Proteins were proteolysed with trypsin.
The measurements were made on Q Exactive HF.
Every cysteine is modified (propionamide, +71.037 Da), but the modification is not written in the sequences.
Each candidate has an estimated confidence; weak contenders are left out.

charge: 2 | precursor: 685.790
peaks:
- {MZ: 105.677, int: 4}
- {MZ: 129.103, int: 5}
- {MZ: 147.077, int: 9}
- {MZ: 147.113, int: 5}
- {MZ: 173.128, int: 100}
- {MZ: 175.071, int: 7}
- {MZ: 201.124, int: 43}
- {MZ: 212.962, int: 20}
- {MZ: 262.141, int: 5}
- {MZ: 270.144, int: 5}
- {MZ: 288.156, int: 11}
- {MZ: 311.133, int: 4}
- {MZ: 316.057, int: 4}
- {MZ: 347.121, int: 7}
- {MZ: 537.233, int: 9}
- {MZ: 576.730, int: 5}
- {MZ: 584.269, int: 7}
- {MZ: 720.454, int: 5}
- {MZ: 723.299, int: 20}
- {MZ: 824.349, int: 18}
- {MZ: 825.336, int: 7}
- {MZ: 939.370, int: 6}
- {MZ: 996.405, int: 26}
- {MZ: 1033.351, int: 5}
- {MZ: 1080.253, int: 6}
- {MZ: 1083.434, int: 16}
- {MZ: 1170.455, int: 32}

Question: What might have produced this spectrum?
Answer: SLSSGDTGECTDK
Estimated confidence: secure, 99%
Alternative assignments: none

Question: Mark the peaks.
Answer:
m/z 173.128: a2
m/z 201.124: b2
m/z 1170.455: y11
m/z 996.405: y9
m/z 723.299: y6
m/z 824.349: y7
m/z 1083.434: y10
m/z 288.156: b3
m/z 147.077: internal SS-CO
m/z 537.233: y4
m/z 347.121: internal SSGD
m/z 175.071: internal SS
m/z 939.370: y8
m/z 270.144: b3-H2O
m/z 576.730: y11-H2O++
m/z 129.103: y1-H2O
m/z 147.113: y1
m/z 262.141: y2

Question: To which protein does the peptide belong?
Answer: Kininogen-2 (KNG2, P01045), residues 219 to 231; number of other genes with the same peptide: 1.